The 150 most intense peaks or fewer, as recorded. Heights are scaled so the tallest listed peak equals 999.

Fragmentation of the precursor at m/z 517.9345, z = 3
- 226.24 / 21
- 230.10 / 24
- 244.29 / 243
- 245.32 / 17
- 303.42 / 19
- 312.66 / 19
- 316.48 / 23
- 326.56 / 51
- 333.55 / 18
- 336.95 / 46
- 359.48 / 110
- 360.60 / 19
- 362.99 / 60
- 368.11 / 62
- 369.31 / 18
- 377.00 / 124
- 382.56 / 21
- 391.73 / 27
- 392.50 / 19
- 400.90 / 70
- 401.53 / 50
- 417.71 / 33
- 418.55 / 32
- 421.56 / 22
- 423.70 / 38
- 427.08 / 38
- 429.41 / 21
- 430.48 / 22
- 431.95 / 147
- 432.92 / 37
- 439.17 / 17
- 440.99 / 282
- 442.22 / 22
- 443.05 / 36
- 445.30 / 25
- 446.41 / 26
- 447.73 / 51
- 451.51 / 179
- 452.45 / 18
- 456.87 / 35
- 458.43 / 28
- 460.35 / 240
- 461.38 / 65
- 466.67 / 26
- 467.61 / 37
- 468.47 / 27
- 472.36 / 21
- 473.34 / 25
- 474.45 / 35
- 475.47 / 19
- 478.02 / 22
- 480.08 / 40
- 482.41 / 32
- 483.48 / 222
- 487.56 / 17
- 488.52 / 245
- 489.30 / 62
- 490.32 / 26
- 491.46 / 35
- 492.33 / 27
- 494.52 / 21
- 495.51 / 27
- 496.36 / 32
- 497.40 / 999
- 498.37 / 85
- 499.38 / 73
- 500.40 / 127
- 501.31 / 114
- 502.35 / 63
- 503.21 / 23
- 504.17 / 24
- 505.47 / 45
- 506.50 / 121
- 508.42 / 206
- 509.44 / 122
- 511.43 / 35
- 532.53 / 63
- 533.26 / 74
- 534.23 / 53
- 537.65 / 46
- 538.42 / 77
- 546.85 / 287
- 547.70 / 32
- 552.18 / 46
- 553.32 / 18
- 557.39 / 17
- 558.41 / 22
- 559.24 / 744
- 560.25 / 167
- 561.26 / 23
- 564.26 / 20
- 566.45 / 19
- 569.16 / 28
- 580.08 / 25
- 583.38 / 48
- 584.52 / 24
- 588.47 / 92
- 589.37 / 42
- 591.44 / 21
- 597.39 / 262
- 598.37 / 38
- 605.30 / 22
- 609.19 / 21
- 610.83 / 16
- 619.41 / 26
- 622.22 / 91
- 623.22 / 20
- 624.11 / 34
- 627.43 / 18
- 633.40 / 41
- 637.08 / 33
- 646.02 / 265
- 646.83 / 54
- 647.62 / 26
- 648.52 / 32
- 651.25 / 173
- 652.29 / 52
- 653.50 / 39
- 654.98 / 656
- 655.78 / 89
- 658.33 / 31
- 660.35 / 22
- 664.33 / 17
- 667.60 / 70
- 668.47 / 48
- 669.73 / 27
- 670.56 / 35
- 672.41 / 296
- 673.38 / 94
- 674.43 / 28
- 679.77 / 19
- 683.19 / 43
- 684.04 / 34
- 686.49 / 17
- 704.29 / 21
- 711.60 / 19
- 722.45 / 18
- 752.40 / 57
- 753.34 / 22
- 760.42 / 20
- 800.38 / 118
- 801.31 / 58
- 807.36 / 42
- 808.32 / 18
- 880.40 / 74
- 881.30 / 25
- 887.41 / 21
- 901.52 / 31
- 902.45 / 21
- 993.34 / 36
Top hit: GHNGWVTQIVTDPK
ID confidence: confident, 99%
Close rivals: none found
Mods: none; Theoretical neutral mass: 1550.7841 Da; Explained intensity: 57%; Bonds covered: 9 of 13; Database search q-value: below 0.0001; Protein's organism: Bemisia tabaci; Residues the ladder does not order: G1-N3, G4-W5, P13-K14
Peaks accounted for: 497.40 [b(9)(2+)]; 559.24 [y(5)]; 654.98 [b(12)(2+)]; 672.41 [y(6)]; 546.85 [b(10)(2+)]; 440.99 [b(8)(2+)]; 646.02 [b(12)-H2O(2+)]; 597.39 [b(11)(2+)]; 488.52 [b(9)-H2O(2+)]; 244.29 [y(2)]; 460.35 [y(4)]; 451.51 [y(8)(2+)]; 651.25 [b(6)]; 560.25 [y(5) M+1]; 431.95 [b(8)-H2O(2+)]; 377.00 [b(7)(2+)]; 800.38 [y(7)]; 673.38 [y(6) M+1]; 588.47 [b(11)-H2O(2+)]; 622.22 [y(11)(2+)]; 880.40 [b(8)]; 461.38 [y(4) M+1]; 801.31 [y(7) M+1]; 752.40 [b(7)]; 652.29 [b(6) M+1]; 552.18 [b(5)]; 901.52 [y(8)]; 881.30 [b(8) M+1]; 753.34 [b(7) M+1]; 902.45 [y(8) M+1]; 553.32 [b(5) M+1]

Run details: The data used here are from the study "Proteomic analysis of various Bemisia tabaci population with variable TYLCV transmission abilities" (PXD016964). Sample: Bemisia tabaci. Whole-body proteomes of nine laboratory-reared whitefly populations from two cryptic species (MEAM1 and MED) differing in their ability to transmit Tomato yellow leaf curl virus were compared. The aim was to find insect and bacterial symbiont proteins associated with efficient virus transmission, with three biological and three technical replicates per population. Conditions of this sample: material: whole adult insects; medium: cotton seedlings. Cleavage enzyme: trypsin. Instrument: LTQ Orbitrap Velos. Fragment masses are of low resolution, good to about 0.5 m/z.